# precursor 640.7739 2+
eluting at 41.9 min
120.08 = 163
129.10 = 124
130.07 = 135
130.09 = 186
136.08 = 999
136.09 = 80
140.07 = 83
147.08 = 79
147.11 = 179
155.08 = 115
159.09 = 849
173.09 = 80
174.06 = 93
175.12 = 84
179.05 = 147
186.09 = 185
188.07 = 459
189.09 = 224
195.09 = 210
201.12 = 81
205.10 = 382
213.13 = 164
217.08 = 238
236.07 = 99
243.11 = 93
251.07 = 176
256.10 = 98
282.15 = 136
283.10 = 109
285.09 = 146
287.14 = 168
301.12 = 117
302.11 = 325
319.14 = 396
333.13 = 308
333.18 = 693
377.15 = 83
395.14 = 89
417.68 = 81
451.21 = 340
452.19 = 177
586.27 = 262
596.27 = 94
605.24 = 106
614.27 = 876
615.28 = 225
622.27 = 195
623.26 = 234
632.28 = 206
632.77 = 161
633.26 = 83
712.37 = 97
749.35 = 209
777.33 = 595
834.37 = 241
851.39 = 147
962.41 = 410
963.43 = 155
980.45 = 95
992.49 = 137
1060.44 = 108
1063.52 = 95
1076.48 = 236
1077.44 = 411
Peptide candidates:
- HGAGGAYYGQNW | 0.99
Modified residues: none
Molecular formula: C58H73N17O17
Monoisotopic mass: 1279.5370 Da
Bonds covered: 7 of 11
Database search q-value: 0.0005
Precursor neutral mass: 1279.533 Da
Order not fixed by the main ion series: H1-G2, A3-A6
Peaks accounted for: 136.08 is imm(Y), 614.27 is b(7), 159.09 is imm(W), 777.33 is b(8), 962.41 is b(10), 319.14 is y(2), 205.10 is y(1), 451.21 is b(6), 302.11 is y(2)-NH3, 586.27 is a(7), 195.09 is b(2), 186.09 is GAG internal, 243.11 is GAGG internal, 417.68 is b(9)++

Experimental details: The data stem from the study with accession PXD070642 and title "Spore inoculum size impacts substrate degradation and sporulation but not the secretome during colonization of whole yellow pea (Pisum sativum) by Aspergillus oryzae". Organisms in this study: Lathyrus oleraceus and Aspergillus oryzae RIB40. Sample details: material: aqueous extract of colonized pea; time: 7 days; medium: whole yellow pea (solid-state fermentation). The proteins underwent trypsin digestion. The instrument in this experiment was Orbitrap Exploris 480.